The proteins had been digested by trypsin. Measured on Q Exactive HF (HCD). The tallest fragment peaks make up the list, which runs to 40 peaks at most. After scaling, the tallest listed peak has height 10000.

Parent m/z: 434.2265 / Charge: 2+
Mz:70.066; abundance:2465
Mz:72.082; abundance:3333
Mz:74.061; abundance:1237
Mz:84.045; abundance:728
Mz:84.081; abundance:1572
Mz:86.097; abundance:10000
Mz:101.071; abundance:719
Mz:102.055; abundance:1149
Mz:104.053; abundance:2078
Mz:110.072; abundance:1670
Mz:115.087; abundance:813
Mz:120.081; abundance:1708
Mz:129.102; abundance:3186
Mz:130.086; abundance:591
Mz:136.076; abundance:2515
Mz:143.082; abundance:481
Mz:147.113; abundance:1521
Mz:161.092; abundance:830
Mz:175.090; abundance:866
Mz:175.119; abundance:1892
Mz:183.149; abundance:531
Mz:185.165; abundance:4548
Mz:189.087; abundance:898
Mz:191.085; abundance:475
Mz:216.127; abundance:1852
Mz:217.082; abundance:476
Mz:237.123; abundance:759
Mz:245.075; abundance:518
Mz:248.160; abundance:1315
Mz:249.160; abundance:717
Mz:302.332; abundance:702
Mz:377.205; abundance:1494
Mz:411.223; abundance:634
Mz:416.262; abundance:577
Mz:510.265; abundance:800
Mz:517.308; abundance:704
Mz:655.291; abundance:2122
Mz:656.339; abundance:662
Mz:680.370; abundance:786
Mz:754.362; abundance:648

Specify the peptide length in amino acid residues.
7 residues long.

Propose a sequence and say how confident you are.
LVDEYTK
Reliability: very high

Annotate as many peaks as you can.
imm(V) (72.082), imm(T) (74.061), imm(E-H2O) (84.045), imm(K-NH3) (84.081), imm(L/I) (86.097), imm(E) (102.055), y(1)-H2O (129.102), y(1)-NH3 (130.086), imm(Y) (136.076), y(1) (147.113), a(2) (185.165), int. DE-CO (217.082), int. DE (245.075), y(2) (248.160), y(3) (411.223), y(5) (655.291), y(6) (754.362)

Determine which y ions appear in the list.
y1, y2, y3, y5 and y6.